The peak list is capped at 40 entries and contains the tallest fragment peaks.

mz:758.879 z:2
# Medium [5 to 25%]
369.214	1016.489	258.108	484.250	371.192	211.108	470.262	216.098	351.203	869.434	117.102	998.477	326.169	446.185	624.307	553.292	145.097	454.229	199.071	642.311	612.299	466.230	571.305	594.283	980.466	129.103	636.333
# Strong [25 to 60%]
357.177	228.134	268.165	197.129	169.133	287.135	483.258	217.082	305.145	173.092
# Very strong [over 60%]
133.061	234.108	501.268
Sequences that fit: {"VQELTTGSAEPVATN": "confident, 99%"}
Formula: C63H105N17O26
Theoretical neutral mass: 1515.7417 Da
Intensity explained: 87%
Bonds covered: 8 of 14
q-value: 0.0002
Order taken from the database: V1-Q2, T6-E10, P11-V12
Assigned peaks: 133.061 y(1); 145.097 AT-CO internal; 169.133 PV-CO internal; 173.092 AT internal; 197.129 PV internal; 211.108 b(2)-NH3; 216.098 y(2)-H2O; 217.082 y(2)-NH3; 228.134 b(2); 234.108 y(2); 258.108 QE internal; 268.165 PVA internal; 287.135 y(3)-H2O; 305.145 y(3); 326.169 EPV internal; 357.177 b(3); 369.214 PVAT internal; 371.192 QEL internal; 470.262 b(4); 483.258 y(5)-H2O; 501.268 y(5); 553.292 b(5)-H2O; 571.305 b(5); 612.299 y(6)-H2O; 869.434 b(9)-H2O; 998.477 b(10)-H2O; 1016.489 b(10)

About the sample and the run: Taxonomy: Verticillium dahliae JR2. Sample conditions: strain: JR2; material: mycelium; medium: simulated xylem medium; time: 2 days; extract: GFP pull-down eluate. Enzyme used for proteolysis: trypsin. Acquisition instrument: Q Exactive HF. Note that fragments of known charge are reported as if singly charged.